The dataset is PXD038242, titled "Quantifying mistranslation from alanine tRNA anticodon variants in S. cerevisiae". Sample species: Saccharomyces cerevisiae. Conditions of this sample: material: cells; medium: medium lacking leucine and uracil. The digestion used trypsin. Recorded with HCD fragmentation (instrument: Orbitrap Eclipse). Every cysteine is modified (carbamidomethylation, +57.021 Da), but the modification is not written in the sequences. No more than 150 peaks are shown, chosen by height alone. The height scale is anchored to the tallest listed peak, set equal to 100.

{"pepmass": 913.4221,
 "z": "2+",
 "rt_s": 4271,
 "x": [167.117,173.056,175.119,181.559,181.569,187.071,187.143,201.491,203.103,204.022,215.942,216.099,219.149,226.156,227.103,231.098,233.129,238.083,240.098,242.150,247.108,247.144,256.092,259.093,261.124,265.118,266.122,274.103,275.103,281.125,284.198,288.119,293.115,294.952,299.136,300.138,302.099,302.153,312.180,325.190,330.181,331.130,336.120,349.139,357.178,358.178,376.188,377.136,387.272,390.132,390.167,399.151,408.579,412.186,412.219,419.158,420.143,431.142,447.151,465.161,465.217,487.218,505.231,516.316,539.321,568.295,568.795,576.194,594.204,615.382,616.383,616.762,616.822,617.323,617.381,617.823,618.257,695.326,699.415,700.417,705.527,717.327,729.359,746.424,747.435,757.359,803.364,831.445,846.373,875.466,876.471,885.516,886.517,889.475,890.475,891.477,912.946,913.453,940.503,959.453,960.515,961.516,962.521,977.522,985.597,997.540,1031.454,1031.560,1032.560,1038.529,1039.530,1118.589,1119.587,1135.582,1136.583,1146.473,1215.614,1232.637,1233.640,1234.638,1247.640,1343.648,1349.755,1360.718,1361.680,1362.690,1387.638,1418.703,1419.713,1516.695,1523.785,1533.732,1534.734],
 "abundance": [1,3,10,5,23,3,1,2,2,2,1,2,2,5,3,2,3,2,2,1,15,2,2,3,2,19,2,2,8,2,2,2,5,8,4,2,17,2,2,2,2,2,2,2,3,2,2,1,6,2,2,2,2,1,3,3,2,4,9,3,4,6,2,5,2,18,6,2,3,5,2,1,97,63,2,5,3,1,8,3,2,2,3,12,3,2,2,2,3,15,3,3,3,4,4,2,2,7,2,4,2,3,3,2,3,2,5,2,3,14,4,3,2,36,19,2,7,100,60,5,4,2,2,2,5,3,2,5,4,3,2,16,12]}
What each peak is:
  175.119 y1
  387.272 y3
  516.316 y4
  615.382 y5
  746.424 y6
  875.466 y7
  1038.529 y8
  1135.582 y9
  568.295 y9 2+
  1232.637 y10
  616.822 y10 2+
  1361.680 y11
  1418.703 y12
  1533.732 y13
  293.115 b2
  465.161 b4
  594.204 b5
  1215.614 y10-NH3
  1516.695 y13-NH3
  275.103 b2-H2O
  390.132 b3-H2O
  447.151 b4-H2O
  576.194 b5-H2O
  265.118 a2
  173.056 internal-N(deam)G
  187.071 internal-GE
  227.103 internal-EP
  233.129 internal-PY-CO
  261.124 internal-PY
  302.099 internal-N(deam)GE
  336.120 internal-YN(deam)G
  358.178 internal-PPY
  390.167 internal-PYE
  399.151 internal-N(deam)GEP
  487.218 internal-EPPY
  618.257 internal-PPYEM
  717.327 internal-PPYEMV
  266.122 a2 isotope
  568.795 y9 2+ isotope
  616.383 y5 isotope
  617.323 y10 2+ isotope
  617.823 y10 2+ 2nd isotope
  876.471 y7 isotope
  1039.530 y8 isotope
  1136.583 y9 isotope
  1233.640 y10 isotope
  1234.638 y10 2nd isotope
  1362.690 y11 isotope
  1419.713 y12 isotope
  1534.734 y13 isotope
Candidates:
  EYN(deam)GEPPYEMVELVR (prob. 99%)
Modified residues: deamidation on N3 | Elemental formula: C81H120N18O28S | Calculated mass: 1824.8240 Da | Bond coverage: 12 of 14 | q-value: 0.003 | Taxon: Saccharomyces cerevisiae | Order not fixed by the main ion series: E1-Y2, L13-V14